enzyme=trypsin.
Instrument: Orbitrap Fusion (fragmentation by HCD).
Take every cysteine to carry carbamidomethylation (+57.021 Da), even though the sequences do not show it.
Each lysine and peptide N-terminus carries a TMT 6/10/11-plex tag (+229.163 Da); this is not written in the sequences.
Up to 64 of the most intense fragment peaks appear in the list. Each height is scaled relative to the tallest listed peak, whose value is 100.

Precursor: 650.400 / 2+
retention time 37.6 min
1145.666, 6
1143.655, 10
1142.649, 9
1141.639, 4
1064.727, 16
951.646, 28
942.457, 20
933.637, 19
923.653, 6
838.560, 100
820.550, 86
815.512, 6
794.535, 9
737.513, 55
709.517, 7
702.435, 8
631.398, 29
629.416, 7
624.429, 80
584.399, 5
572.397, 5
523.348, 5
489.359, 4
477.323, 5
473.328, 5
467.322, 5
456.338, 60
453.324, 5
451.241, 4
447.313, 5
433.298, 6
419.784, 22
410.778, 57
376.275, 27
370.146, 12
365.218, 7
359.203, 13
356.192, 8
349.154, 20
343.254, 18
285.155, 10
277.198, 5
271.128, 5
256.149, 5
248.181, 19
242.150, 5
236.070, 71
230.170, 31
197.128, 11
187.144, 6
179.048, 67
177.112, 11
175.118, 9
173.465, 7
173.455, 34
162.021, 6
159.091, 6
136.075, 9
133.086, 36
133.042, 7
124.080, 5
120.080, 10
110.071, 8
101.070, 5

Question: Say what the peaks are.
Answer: 179.048 is y1 +C; 236.070 is y2 +G; 349.154 is y3 +L; 343.254 is b1 +L; 456.338 is b2 +L; 624.429 is b4 +PA; 737.513 is b5 +I; 838.560 is b6 +T; 951.646 is b7 +I; 1064.727 is b8 +L; 820.550 is b6-H2O; 933.637 is b7-H2O; 709.517 is a5; 923.653 is a7; 133.042 is imm. C(cam); 230.170 is tag ion

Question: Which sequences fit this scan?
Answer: LLPAITILGC [secure, 99%]

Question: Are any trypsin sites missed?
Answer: Zero.

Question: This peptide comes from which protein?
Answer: Mannose-1-phosphate guanylyltransferase regulatory subunit alpha (GMPPA, Q96IJ6), residues 380 to 389.

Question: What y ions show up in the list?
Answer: y1, y2 and y3.